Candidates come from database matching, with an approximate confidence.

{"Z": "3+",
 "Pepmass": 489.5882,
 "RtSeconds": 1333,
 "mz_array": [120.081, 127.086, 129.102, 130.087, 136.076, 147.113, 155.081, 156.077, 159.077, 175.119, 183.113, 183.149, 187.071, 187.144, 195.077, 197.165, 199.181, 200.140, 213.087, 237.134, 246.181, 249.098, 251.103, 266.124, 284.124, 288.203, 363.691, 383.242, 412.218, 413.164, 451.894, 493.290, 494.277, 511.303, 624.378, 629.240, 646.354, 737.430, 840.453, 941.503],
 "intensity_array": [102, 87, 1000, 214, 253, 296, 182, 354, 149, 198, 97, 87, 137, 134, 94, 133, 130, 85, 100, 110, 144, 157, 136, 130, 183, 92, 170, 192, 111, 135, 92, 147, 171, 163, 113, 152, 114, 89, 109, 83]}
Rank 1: IPGEETDTIQHVK
Est. probability: 0.99
Competing matches: none found
Calculated monoisotopic mass: 1465.7413 Da
Matched intensity: 51%
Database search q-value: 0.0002
Source protein: Carnitine O-palmitoyltransferase 1, liver isoform (Cpt1a, P97742)
Location: 317-329
Organism: Mus musculus
Peaks accounted for: y1-H2O 129.102 | y1-NH3 130.087 | y1 147.113 | a2 183.149 | y2 246.181 | internal PGE 284.124 | y3 383.242 | y7-NH3++ 412.218 | internal PGEE 413.164 | y12+++ 451.894 | y4-H2O 493.290 | y4-NH3 494.277 | y4 511.303 | y5 624.378 | internal PGEETD 629.240 | y7 840.453 | y8 941.503

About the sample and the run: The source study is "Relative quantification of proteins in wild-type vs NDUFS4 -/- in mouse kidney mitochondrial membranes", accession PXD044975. Taxonomy: Mus musculus. Sample details: material: kidney mitochondrial membranes; genotype: wild type; health: healthy; time: age 4-5 weeks. Digestion enzyme: trypsin. The measurements used Q Exactive HF as the mass spectrometer and HCD for fragmentation.